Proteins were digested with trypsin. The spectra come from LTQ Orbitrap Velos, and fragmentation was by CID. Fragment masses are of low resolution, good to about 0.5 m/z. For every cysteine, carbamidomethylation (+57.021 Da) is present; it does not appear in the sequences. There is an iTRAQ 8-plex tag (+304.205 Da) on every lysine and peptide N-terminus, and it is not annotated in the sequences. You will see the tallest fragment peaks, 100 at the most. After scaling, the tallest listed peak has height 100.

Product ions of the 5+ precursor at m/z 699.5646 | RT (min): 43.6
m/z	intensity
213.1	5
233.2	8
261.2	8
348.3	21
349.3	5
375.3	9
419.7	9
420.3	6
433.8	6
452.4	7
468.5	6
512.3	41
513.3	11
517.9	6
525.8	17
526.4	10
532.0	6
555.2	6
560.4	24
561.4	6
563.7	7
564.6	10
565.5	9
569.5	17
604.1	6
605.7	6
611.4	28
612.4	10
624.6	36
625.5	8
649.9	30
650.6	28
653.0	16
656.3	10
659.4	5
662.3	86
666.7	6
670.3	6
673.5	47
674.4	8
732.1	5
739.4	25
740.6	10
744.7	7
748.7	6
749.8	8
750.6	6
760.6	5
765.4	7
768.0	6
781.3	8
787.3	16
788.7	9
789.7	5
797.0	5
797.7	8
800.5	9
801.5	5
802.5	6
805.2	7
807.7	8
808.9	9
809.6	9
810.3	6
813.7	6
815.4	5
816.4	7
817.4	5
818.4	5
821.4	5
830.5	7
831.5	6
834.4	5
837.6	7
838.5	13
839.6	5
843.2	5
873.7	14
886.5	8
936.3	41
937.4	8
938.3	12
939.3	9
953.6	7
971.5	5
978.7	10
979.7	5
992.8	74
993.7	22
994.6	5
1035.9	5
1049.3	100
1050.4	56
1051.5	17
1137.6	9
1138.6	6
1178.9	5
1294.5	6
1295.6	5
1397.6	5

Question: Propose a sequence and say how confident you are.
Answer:
1. RPEIPTEQSREENLIPYSPDVQVHAER (prob. 0.99)

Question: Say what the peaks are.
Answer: 1049.3 [b15++]; 662.3 [b14+++]; 992.8 [b14++]; 512.3 [y4+]; 936.3 [b13++]; 624.6 [b13+++]; 611.4 [y5+]; 739.4 [y6+]; 569.5 [y10++]; 525.8 [y9++]; 838.5 [y7+]; 513.3 [y4+ isotope]; 740.6 [y6+ isotope]; 564.6 [b7++]; 612.4 [y5+ isotope]; 375.3 [y3+]; 419.7 [y7++]; 1137.6 [y10+]; 800.5 [b4+]; 953.6 [y8+]; 1138.6 [y10+ isotope]; 659.4 [a3+]; 801.5 [b4+ isotope]; 839.6 [y7+ isotope]

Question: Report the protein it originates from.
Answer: ER membrane protein complex subunit 1 (Emc1, A0A8I5ZYA8, Rattus norvegicus), residues 885 to 911.

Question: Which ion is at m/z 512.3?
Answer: The annotation at m/z 512.3 is y4+, which stands for the last 4 residues (HAER), charge 1+.

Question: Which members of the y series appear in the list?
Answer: y3, y4, y5, y6, y7, y8, y9 and y10.

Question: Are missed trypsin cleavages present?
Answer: 1, located after R10.